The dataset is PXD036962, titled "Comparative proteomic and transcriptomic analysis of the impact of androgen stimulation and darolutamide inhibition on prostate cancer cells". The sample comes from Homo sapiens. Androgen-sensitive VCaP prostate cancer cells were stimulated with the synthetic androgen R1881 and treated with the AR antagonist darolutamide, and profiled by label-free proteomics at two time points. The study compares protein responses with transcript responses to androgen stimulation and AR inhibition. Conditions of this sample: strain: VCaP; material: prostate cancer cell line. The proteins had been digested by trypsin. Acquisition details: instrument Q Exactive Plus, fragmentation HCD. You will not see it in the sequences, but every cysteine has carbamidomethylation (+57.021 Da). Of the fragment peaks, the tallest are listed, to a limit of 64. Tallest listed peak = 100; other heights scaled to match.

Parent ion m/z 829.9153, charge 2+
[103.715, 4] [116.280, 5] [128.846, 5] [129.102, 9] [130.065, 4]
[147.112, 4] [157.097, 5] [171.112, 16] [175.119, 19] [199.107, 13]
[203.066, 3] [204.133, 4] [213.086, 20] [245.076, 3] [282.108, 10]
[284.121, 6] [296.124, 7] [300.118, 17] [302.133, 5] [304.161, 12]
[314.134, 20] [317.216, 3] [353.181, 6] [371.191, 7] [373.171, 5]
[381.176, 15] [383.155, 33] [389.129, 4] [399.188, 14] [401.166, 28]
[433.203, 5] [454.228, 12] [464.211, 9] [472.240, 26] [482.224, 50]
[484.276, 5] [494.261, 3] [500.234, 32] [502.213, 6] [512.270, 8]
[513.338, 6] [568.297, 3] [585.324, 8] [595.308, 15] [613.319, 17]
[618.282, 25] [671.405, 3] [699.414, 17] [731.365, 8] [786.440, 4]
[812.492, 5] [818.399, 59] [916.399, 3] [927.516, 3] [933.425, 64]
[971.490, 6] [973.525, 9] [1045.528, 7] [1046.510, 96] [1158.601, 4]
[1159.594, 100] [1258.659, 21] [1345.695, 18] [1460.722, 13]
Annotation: [(171.112, "a2"), (175.119, "y1"), (199.107, "b2"), (203.066, "int DS"), (213.086, "int PD"), (282.108, "int PDS-H2O"), (284.121, "int DSV-H2O"), (296.124, "b3-H2O"), (300.118, "int PDS"), (302.133, "int DSV"), (304.161, "y2"), (314.134, "b3"), (373.171, "a4"), (383.155, "b4-H2O"), (399.188, "int PDSV"), (401.166, "b4"), (433.203, "y3"), (472.240, "a5"), (482.224, "b5-H2O"), (500.234, "b5"), (512.270, "int PDSVI"), (585.324, "a6"), (595.308, "b6-H2O"), (613.319, "b6"), (618.282, "y5"), (731.365, "y6"), (818.399, "y7"), (916.399, "y8-NH3"), (933.425, "y8"), (1046.510, "y9"), (1159.594, "y10"), (1258.659, "y11"), (1345.695, "y12"), (1460.722, "y13")]
Candidates, best first:
1. TPDSVIIDSLGQEER, probability 99%
Monoisotopic mass: 1657.8159 Da | Error: +0.1 ppm | Explained intensity: 81% | Bond coverage: 12 of 14 | Protein match: Phospholipid-transporting ATPase IA (ATP8A1, Q9Y2Q0) | Protein positions: 526-540 | Organism: Homo sapiens | Neutral mass: 1657.816 Da